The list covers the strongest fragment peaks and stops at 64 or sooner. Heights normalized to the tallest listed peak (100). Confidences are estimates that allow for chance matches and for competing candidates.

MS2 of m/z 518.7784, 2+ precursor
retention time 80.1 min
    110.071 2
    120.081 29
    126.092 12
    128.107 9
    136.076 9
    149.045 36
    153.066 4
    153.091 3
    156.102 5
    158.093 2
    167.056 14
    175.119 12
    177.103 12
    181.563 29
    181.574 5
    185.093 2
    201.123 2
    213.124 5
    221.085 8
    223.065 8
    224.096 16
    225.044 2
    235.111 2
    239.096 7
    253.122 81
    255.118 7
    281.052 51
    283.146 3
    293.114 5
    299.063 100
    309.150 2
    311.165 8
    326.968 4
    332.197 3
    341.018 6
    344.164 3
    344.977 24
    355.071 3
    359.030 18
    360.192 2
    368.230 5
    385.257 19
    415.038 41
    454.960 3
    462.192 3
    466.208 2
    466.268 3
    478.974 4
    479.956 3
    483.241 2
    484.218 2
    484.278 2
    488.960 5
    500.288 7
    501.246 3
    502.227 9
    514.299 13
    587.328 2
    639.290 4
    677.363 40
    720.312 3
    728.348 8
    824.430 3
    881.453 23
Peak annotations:
175.12,y1 +R
385.26,y3 +PI
514.30,y4 +E
677.36,y5 +Y
824.43,y6 +F
881.45,y7 +G
156.10,b1 +[Acetyl]-L
213.12,b2 +G
360.19,b3 +F
158.09,y1-NH3
368.23,y3-NH3
128.11,a1
332.20,a3
120.08,imm(F)
136.08,imm(Y)
ID: [Acetyl]-LGFYEPIR, 85% / something else, 15%
Chemical formula: C50H73N11O13
Monoisotopic mass: 1035.5389 Da
Error: +3.2 ppm
Share of listed intensity explained: 23%
Cleavages seen: 6 of 7
From protein: Mitochondrial oxaloacetate transport protein (OAC1, P32332)
Location: 102-109
Precursor neutral mass: 1035.542 Da
Residues the ladder does not order: P6-I7

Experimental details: The sample analysed here came from Saccharomyces cerevisiae. Recorded for this sample: material: cells; medium: medium lacking leucine and uracil. The protein sample was treated with trypsin for digestion. Instrument used: Orbitrap Eclipse. Fragmentation used: HCD.